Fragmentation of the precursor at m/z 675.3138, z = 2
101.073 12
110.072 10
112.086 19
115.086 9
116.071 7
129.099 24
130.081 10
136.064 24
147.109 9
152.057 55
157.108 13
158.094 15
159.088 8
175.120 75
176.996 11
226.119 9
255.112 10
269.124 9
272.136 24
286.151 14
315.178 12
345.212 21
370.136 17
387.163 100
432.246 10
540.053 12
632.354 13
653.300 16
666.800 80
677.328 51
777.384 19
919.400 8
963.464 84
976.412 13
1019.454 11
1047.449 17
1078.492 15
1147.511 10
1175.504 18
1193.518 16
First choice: RDDWGSTTGAQR
Certainty: almost certain, 99%
Alternatives: none
Modified residues: none | Monoisotopic mass: 1348.6120 Da | Mass error: +0.8 ppm | Bond coverage: 7 of 11 | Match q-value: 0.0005 | Precursor neutral mass: 1348.613 Da
Annotated peaks: 112.086 immonium R-NH3 | 157.108 y1-H2O | 158.094 y1-NH3 | 175.120 y1 | 255.112 b2-NH3 | 272.136 b2 | 286.151 y2-NH3 | 370.136 b3-NH3 | 387.163 b3 | 666.800 prec-NH3(2+) | 777.384 y8 | 963.464 y9 | 976.412 b9 | 1019.454 a10 | 1047.449 b10 | 1078.492 y10 | 1147.511 a11 | 1175.504 b11 | 1193.518 y11

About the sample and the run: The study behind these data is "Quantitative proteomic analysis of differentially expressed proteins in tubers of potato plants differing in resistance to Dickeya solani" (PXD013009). The material is from Solanum tuberosum. Lyophilized tuber tissue solubilized in ammonium bicarbonate/SDS, acetone precipitated, Lys-C and trypsin digested; nanoACQUITY BEH C18 nano-LC (5-35% acetonitrile, 180 min) coupled to Q Exactive, data-dependent MS/MS. Experimental condition: material: tuber tissue. The proteins had been digested by trypsin. The instrument used was Q Exactive.